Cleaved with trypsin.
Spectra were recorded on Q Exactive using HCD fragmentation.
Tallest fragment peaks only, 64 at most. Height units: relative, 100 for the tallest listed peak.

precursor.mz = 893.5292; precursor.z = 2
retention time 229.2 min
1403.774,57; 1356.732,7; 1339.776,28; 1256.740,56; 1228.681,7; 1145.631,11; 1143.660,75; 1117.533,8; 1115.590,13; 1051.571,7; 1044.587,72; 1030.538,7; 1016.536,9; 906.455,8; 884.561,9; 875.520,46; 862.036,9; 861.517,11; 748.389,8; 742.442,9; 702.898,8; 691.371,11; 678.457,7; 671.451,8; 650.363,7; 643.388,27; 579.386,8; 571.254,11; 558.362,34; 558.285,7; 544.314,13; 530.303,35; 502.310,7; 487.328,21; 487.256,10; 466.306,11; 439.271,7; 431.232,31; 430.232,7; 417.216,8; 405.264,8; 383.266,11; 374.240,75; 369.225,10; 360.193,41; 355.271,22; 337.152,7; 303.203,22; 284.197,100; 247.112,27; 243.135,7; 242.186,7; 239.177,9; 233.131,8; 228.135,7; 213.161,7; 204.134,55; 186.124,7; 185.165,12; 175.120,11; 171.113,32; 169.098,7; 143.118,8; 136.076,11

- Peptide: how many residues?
  A total of 17 residues.

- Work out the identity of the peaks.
  204.134: y2 +GK | 303.203: y3 +V | 374.240: y4 +A | 487.328: y5 +I | 558.362: y6 +A | 671.451: y7 +I | 884.561: y9 +NV | 1044.587: y10 +C(cam) | 1143.660: y11 +V | 1256.740: y12 +I | 1403.774: y13 +M(ox) | 171.113: b2 +VA | 284.197: b3 +L | 383.266: b4 +V | 530.303: b5 +M(ox) | 643.388: b6 +I | 1016.536: b9 +VC(cam)N | 1115.590: b10 +V | 1228.681: b11 +I | 186.124: y2-H2O | 1339.776: y13-CH4SO | 466.306: b5-CH4SO | 579.386: b6-CH4SO | 678.457: b7-CH4SO | 143.118: a2 | 355.271: a4 | 502.310: a5 | 861.517: precursor-CH4SO²⁺ | 185.165: LV-CO internal | 213.161: LV internal | 228.135: AVG internal | 247.112: VM(ox) internal | 360.193: LVM(ox) internal | 431.232: ALVM(ox) internal

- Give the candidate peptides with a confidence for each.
  VALVM(ox)IVC(cam)NVIAIAVGK (confidence 0.90)

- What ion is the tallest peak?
  m/z 284.197 is labelled b3, which refers to the first 3 residues (VAL), charge 1+.